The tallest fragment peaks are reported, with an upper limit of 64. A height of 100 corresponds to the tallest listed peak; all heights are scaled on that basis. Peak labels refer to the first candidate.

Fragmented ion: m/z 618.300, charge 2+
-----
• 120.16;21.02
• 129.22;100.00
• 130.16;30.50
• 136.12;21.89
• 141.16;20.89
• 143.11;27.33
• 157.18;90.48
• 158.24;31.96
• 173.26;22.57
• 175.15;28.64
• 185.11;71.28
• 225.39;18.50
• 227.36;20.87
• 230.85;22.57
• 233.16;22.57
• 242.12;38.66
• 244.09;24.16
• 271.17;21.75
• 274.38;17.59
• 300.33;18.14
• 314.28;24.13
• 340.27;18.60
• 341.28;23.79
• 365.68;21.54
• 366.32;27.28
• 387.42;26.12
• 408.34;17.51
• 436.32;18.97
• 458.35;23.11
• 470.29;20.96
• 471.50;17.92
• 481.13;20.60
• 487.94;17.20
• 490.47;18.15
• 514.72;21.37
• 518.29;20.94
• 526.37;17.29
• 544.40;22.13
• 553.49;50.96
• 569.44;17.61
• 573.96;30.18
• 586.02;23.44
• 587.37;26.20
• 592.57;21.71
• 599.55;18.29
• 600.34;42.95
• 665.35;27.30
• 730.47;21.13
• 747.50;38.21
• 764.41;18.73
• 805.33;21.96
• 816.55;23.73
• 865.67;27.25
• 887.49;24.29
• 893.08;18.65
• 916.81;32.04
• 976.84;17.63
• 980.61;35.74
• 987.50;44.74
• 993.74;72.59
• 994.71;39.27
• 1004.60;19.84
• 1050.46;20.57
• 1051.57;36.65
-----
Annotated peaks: {"175.15": "y1", "274.38": "y2", "518.29": "y4", "665.35": "y5", "764.41": "y6", "980.61": "y8", "1051.57": "y9", "526.37": "y9^2", "185.11": "b2", "157.18": "a2"}
Best hit: AIASEVM[Oxidation]DEVR
Conf.: 99%
Calculated mass: 1234.5864 Da
Share of listed intensity explained: 20%
Bonds covered: 7 of 10
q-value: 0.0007
Taxon: Deinococcus radiodurans

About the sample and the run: The digest was prepared with trypsin. Which fragmentation method? HCD. Expect fragment mass errors of up to 0.5 m/z.